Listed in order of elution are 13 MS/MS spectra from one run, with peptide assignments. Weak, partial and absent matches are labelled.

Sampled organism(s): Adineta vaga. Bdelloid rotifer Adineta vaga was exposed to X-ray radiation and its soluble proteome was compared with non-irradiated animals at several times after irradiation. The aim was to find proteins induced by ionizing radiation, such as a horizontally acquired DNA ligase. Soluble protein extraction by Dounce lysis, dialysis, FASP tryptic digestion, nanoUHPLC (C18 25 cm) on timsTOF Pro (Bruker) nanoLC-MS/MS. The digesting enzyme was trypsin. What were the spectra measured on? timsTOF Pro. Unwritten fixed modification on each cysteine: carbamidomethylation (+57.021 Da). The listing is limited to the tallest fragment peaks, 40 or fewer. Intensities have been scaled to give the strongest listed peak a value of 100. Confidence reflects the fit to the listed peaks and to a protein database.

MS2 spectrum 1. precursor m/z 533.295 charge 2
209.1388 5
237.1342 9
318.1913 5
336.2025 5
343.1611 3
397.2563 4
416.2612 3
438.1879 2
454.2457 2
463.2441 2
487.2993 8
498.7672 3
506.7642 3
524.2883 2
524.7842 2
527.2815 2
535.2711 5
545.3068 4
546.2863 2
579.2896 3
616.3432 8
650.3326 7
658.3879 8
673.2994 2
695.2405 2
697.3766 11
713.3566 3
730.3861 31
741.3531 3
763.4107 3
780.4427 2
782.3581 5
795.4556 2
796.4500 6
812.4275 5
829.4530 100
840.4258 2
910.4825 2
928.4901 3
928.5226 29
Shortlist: {"HVVNEALQR": "99%"}
Calculated monoisotopic mass: 1064.5727 Da
Assigned peaks: {"209.1388": "a2", "237.1342": "b2", "318.1913": "b3-18", "336.2025": "b3", "343.1611": "VNE internal", "416.2612": "y3", "487.2993": "y4", "524.2883": "precursor-18^2", "524.7842": "precursor-17^2", "579.2896": "b5", "616.3432": "y5", "650.3326": "b6", "713.3566": "y6-17", "730.3861": "y6", "763.4107": "b7", "812.4275": "y7-17", "829.4530": "y7", "928.5226": "y8"}

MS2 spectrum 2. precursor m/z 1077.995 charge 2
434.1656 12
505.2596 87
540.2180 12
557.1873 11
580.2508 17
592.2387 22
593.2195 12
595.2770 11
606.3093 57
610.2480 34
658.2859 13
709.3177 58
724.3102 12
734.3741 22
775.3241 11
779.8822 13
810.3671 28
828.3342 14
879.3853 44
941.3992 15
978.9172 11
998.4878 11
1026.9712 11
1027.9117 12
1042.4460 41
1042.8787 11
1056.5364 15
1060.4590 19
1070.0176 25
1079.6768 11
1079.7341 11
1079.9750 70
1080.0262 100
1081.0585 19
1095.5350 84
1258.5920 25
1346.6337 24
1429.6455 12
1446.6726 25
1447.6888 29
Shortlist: {"NSSYSAVTSYPTYQTPSSSK": "90%"}
Calculated monoisotopic mass: 2153.9753 Da
Assigned peaks: {"434.1656": "b4-18", "505.2596": "y5", "592.2387": "b6-18", "593.2195": "b6-17", "606.3093": "y6", "610.2480": "b6", "709.3177": "b7", "734.3741": "y7", "810.3671": "b8", "879.3853": "b9-18", "998.4878": "y9", "1042.4460": "b10-18", "1060.4590": "b10", "1095.5350": "y10", "1258.5920": "y11", "1429.6455": "y13-17", "1446.6726": "y13"}

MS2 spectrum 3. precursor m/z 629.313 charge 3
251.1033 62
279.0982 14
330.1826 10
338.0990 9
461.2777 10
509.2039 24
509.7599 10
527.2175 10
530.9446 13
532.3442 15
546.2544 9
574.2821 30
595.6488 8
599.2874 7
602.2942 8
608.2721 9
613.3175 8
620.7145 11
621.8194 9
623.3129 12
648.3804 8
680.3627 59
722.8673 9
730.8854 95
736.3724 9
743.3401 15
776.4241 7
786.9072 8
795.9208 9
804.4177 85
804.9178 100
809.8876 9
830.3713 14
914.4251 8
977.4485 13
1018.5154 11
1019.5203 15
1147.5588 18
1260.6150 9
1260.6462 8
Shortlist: {"DYFTVIENEQDKEKK": "99%"}
Calculated monoisotopic mass: 1884.9105 Da
Assigned peaks: {"251.1033": "a2", "279.0982": "b2", "461.2777": "FTVI internal", "509.2039": "b4-18", "509.7599": "y8^2", "527.2175": "b4", "532.3442": "y4", "574.2821": "y9^2", "608.2721": "b5-18", "621.8194": "y10-18^2", "623.3129": "precursor-18^3", "680.3627": "y11^2", "730.8854": "y12^2", "804.4177": "y13^2", "804.9178": "y13^2 iso1", "1018.5154": "y8", "1147.5588": "y9", "1260.6462": "y10"}

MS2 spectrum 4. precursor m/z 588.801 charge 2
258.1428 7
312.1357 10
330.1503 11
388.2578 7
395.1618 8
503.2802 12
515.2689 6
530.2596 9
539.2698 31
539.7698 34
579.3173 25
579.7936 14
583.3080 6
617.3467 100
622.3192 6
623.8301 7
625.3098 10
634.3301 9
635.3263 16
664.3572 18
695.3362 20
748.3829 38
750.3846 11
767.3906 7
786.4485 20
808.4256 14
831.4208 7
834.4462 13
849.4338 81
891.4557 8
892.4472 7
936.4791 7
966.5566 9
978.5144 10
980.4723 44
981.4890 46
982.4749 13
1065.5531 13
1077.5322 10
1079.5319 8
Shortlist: {"VPMTMPTMIR": "99%"}
Calculated monoisotopic mass: 1175.5865 Da
Assigned peaks: {"330.1503": "PMT internal", "530.2596": "y9-18^2", "539.2698": "y9^2", "539.7698": "y9^2 iso1", "579.7936": "precursor-18^2", "617.3467": "y5", "748.3829": "y6", "831.4208": "y7-18", "849.4338": "y7", "980.4723": "y8", "1077.5322": "y9"}

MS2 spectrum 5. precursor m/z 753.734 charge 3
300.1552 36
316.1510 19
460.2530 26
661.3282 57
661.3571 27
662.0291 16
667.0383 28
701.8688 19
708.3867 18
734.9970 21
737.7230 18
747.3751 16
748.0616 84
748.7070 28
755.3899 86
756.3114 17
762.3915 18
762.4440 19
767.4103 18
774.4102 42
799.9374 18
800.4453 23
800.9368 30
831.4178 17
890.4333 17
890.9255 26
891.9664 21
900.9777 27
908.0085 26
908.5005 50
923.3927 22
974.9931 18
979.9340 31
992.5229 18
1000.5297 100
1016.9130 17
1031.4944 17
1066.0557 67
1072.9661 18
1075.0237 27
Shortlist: {"KMADINERPVIFALSNPTSR": "45%", "KMADLNERPVIFALSNPTSR": "45%"}
Assigned peaks, taking the likeliest candidate: {"300.1552": "ADI internal", "460.2530": "y4", "661.3282": "y6", "748.0616": "precursor-17^3", "774.4102": "y7", "799.9374": "b14^2", "800.4453": "b14^2 iso1", "891.9664": "b16-17^2", "992.5229": "y9", "1000.5297": "y18^2", "1066.0557": "y19^2"}

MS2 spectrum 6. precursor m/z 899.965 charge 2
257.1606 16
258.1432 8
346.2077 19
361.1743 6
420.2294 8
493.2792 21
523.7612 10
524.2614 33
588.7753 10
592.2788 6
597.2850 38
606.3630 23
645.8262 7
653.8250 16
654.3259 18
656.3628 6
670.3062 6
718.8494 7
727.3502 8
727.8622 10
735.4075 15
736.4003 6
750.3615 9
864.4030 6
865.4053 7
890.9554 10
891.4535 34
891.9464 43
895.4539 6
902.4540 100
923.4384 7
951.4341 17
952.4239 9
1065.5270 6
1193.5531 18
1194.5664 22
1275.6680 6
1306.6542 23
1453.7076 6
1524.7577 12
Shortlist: {"RFGYPENSIELFAQK": "99%"}
Calculated monoisotopic mass: 1797.9050 Da
Assigned peaks: {"257.1606": "y2-18", "258.1432": "y2-17", "346.2077": "y3", "493.2792": "y4", "523.7612": "b9-18^2", "524.2614": "b4", "588.7753": "b10-17^2", "597.2850": "b10^2", "606.3630": "y5", "653.8250": "b11^2", "654.3259": "b11^2 iso1", "670.3062": "PENSIE internal", "718.8494": "b12-17^2", "727.3502": "b12^2", "735.4075": "y6", "750.3615": "b6", "864.4030": "b7", "890.9554": "precursor-18^2", "891.4535": "precursor-17^2", "923.4384": "a8", "951.4341": "b8", "1193.5531": "b10", "1194.5664": "b10 iso1", "1275.6680": "y11", "1306.6542": "b11", "1453.7076": "b12", "1524.7577": "b13"}

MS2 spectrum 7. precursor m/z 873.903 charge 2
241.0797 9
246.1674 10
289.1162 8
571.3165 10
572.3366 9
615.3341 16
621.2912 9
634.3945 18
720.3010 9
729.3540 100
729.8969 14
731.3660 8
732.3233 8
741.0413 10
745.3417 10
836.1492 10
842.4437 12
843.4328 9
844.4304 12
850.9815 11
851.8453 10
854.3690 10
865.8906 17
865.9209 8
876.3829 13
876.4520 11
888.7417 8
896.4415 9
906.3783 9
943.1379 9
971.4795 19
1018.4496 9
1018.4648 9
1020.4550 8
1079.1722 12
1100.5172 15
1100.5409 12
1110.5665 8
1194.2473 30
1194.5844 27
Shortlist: {"WAEM(ox)LEELPENDVR": "90%"}
Calculated monoisotopic mass: 1745.7931 Da
Assigned peaks: {"729.3540": "y6", "745.3417": "y12^2", "842.4437": "y7", "971.4795": "y8", "1018.4496": "b8", "1100.5172": "y9"}

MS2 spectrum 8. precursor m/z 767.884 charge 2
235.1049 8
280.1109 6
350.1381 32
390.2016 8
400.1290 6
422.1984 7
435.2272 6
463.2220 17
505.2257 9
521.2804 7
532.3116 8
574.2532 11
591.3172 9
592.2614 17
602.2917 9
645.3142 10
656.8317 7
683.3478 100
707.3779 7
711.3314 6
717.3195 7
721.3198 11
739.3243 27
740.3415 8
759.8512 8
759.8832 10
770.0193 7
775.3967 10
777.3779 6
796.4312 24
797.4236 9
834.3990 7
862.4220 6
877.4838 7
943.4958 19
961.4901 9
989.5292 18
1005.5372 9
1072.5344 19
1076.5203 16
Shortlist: {"SFDLEFIPTSNHK": "99%"}
Calculated monoisotopic mass: 1533.7464 Da
Assigned peaks: {"235.1049": "b2", "350.1381": "b3", "390.2016": "y7-17^2", "435.2272": "a4", "463.2220": "b4", "505.2257": "FDLE internal", "574.2532": "b5-18", "592.2614": "b5", "683.3478": "y6", "711.3314": "a6", "721.3198": "b6-18", "739.3243": "b6", "796.4312": "y7", "834.3990": "b7-18", "943.4958": "y8", "1072.5344": "y9"}

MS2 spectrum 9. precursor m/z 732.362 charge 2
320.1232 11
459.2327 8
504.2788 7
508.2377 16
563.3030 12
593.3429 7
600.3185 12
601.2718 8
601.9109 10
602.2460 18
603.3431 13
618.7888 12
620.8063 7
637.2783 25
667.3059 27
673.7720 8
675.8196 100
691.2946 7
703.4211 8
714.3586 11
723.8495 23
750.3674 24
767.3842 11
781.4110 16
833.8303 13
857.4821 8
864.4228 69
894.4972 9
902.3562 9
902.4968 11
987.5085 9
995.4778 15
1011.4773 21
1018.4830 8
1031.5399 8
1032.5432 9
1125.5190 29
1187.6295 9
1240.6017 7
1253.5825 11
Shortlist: {"FGDIEEAVVITDR": "90%"}
Calculated monoisotopic mass: 1462.7304 Da
Assigned peaks: {"320.1232": "b3", "504.2788": "y4", "603.3431": "y5", "691.2946": "b6", "902.4968": "y8", "1031.5399": "y9", "1032.5432": "y9 iso1"}

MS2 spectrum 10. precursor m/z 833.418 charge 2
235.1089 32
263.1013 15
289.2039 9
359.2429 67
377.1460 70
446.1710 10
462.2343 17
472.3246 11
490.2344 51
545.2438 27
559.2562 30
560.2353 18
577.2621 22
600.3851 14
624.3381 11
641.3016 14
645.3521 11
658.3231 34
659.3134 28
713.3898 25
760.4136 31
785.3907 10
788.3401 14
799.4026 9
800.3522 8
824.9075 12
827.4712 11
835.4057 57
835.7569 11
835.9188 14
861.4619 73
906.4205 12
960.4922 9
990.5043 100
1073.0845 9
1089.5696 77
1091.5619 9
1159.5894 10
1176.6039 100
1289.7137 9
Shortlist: {"DFNLSVETCQIAIR": "99%"}
Calculated monoisotopic mass: 1664.8192 Da
Assigned peaks: {"235.1089": "a2", "263.1013": "b2", "359.2429": "y3", "377.1460": "b3", "462.2343": "a4", "472.3246": "y4", "490.2344": "b4", "559.2562": "b5-18", "560.2353": "b5-17", "577.2621": "b5", "600.3851": "y5", "645.3521": "y11^2", "658.3231": "b6-18", "760.4136": "y6", "788.3401": "b7-17", "824.9075": "precursor-17^2", "861.4619": "y7", "906.4205": "b8", "990.5043": "y8", "1089.5696": "y9", "1159.5894": "y10-17", "1176.6039": "y10"}

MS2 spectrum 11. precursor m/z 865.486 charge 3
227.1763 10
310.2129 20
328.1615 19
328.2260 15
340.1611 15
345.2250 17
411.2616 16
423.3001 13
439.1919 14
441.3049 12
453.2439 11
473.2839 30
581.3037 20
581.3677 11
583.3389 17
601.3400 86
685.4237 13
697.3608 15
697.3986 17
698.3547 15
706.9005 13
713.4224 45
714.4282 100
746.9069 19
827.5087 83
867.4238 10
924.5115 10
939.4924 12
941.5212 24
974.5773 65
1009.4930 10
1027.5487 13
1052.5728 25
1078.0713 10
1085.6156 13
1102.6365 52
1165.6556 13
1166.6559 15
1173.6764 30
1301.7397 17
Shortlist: {"LITITGNPNQIQQAQFLLQQAVR": "99%"}
Calculated monoisotopic mass: 2593.4340 Da
Assigned peaks: {"227.1763": "b2", "310.2129": "b3-18", "328.1615": "QQA internal", "328.2260": "b3", "340.1611": "PNQ internal", "345.2250": "y3", "423.3001": "b4-18", "441.3049": "b4", "453.2439": "PNQI internal", "473.2839": "y4", "581.3037": "PNQIQ internal", "581.3677": "b6-18", "601.3400": "y5", "685.4237": "a7", "697.3986": "y6-17", "713.4224": "b7", "714.4282": "y6", "827.5087": "y7", "924.5115": "b9", "941.5212": "y16^2", "974.5773": "y8", "1052.5728": "b10", "1085.6156": "y9-17", "1102.6365": "y9", "1165.6556": "b11", "1166.6559": "b11 iso1", "1173.6764": "y10", "1301.7397": "y11"}

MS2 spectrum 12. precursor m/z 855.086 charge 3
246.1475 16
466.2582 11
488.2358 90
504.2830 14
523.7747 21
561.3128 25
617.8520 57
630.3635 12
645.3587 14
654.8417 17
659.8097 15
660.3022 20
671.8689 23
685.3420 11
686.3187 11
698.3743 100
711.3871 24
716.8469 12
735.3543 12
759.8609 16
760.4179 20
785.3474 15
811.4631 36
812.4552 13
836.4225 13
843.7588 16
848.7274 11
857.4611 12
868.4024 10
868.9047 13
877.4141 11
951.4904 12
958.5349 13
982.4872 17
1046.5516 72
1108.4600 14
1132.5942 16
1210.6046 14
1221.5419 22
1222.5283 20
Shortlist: {"DFDLHYTSELPLSSFIPIPEDK": "90%"}
Calculated monoisotopic mass: 2562.2530 Da
Assigned peaks: {"488.2358": "y4", "645.3587": "PLSSFI internal", "659.8097": "b11^2", "671.8689": "y12^2", "698.3743": "y6", "759.8609": "b13^2", "811.4631": "y7", "958.5349": "y8", "1108.4600": "b9", "1132.5942": "y10", "1221.5419": "b10"}

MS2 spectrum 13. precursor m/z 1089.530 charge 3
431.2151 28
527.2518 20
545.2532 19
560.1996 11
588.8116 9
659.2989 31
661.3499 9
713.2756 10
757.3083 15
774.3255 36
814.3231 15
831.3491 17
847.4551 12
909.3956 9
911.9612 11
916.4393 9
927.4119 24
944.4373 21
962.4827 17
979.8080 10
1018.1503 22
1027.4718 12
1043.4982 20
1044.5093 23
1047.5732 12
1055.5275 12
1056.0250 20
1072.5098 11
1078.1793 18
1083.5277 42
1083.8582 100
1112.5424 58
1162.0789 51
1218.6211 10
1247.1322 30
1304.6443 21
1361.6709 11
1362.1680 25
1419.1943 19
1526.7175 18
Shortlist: {"TLDTNNDGLVNWTDFEAAIESIVSKDEAAK": "99%"}
Calculated monoisotopic mass: 3265.5626 Da
Assigned peaks: {"431.2151": "b4", "527.2518": "b5-18", "545.2532": "b5", "588.8116": "y11^2", "659.2989": "b6", "661.3499": "y6", "757.3083": "b7-17", "774.3255": "b7", "814.3231": "b8-17", "831.3491": "b8", "847.4551": "y8", "911.9612": "y17^2", "916.4393": "a9", "927.4119": "b9-17", "944.4373": "b9", "962.4827": "y18^2", "979.8080": "y27^3", "1018.1503": "y28^3", "1043.4982": "b10", "1044.5093": "b10 iso1", "1047.5732": "y10", "1055.5275": "y19^2", "1056.0250": "y19^2 iso1", "1083.5277": "precursor-18^3", "1083.8582": "precursor-17^3", "1112.5424": "y20^2", "1162.0789": "y21^2", "1218.6211": "y22^2", "1247.1322": "y23^2", "1304.6443": "y24^2", "1361.6709": "y25^2", "1362.1680": "y25^2 iso1", "1526.7175": "y28^2"}